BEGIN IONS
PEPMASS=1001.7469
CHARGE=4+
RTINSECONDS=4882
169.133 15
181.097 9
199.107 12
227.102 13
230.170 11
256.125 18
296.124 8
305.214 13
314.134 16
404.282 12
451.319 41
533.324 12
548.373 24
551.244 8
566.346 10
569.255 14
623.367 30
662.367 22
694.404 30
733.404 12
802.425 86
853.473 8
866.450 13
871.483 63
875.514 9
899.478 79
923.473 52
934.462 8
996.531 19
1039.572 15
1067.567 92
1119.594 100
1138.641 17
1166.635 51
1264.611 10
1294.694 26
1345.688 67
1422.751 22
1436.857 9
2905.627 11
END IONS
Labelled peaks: 451.319 y1; 566.346 y2; 623.367 y3; 694.404 y4; 866.450 y6; 923.473 y7; 1119.594 y9; 1345.688 y11; 404.282 b1; 533.324 b2; 662.367 b3; 733.404 b4; 1264.611 b9; 802.425 b5-H3PO4; 899.478 b6-H3PO4; 996.531 b7-H3PO4; 1067.567 b8-H3PO4; 1166.635 b9-H3PO4; 1294.694 b10-H3PO4; 1422.751 b11-H3PO4; 181.097 int(PT-H2O); 199.107 int(PT); 227.102 int(PE); 296.124 int(PTD-H2O); 314.134 int(PTD); 569.255 int(PTDPAS); 305.214 tag ion
Putative IDs:
1) [TMTpro]-VEEAS[Phospho]PPAVQQPTDPASPTVATTPEPVGGDAGDK[TMTpro] (prob. 0.99)
Elemental formula: C157[13C]14H274N39[15N]4O64P; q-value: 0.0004; Protein: DNA (cytosine-5)-methyltransferase 3A (Dnmt3a, O88508); Protein's organism: Mus musculus; Precursor neutral mass: 4002.958 Da; Order taken from the database: S5-V9, Q10-T23, P24-E25, P26-V27, G29-D30

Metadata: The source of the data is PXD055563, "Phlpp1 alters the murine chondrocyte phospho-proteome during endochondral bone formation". Sample organism: Mus musculus. Sample details: material: chondrocytes; extract: phosphopeptide enriched (Fe-NTA); fraction: 07. For digestion, trypsin was used. Spectra were acquired on Orbitrap Fusion Lumos.